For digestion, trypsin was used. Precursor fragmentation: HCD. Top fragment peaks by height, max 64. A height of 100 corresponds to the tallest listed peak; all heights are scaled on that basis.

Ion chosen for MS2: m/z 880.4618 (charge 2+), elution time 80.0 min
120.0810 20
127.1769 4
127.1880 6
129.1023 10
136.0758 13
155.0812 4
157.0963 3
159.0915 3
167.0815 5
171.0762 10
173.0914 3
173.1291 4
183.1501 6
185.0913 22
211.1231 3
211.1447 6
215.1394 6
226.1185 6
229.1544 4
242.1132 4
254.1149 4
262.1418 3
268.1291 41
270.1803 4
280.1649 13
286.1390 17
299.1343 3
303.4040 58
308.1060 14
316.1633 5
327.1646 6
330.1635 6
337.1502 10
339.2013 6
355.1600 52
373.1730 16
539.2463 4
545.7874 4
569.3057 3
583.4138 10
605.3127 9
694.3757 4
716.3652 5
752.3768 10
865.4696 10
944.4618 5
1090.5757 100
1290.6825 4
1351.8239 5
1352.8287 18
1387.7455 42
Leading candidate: [Acetyl]-AATSPSIPQLFTELDK (0.99)
Modified residues: acetylation on the N-terminus
Elemental formula: C79H126N18O27
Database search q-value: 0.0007
Order not shown by the fragments: A1-A2, S6-I7, P8-Q9, T12-L14, D15-K16
Explained peaks:
120.0810 20 immonium F
127.1769 4 ?
127.1880 6 ?
129.1023 10 y1-H2O
136.0758 13 ?
155.0812 4 internal AT-H2O
157.0963 3 a2
159.0915 3 ?
167.0815 5 b2-H2O
171.0762 10 ?
173.0914 3 internal AT
173.1291 4 ?
183.1501 6 internal IP-CO
185.0913 22 b2
211.1231 3 ?
211.1447 6 internal IP
215.1394 6 ?
226.1185 6 internal PQ
229.1544 4 ?
242.1132 4 ?
254.1149 4 ?
262.1418 3 y2
268.1291 41 b3-H2O
270.1803 4 ?
280.1649 13 ?
286.1390 17 b3
299.1343 3 ?
303.4040 58 ?
308.1060 14 ?
316.1633 5 ?
327.1646 6 ?
330.1635 6 ?
337.1502 10 ?
339.2013 6 internal IPQ
355.1600 52 b4-H2O
373.1730 16 b4
539.2463 4 b6-H2O
545.7874 4 y9^2+
569.3057 3 ?
583.4138 10 ?
605.3127 9 y5
694.3757 4 y12^2+
716.3652 5 ?
752.3768 10 y6
865.4696 10 y7
944.4618 5 ?
1090.5757 100 y9
1290.6825 4 y11
1351.8239 5 ?
1352.8287 18 ?
1387.7455 42 y12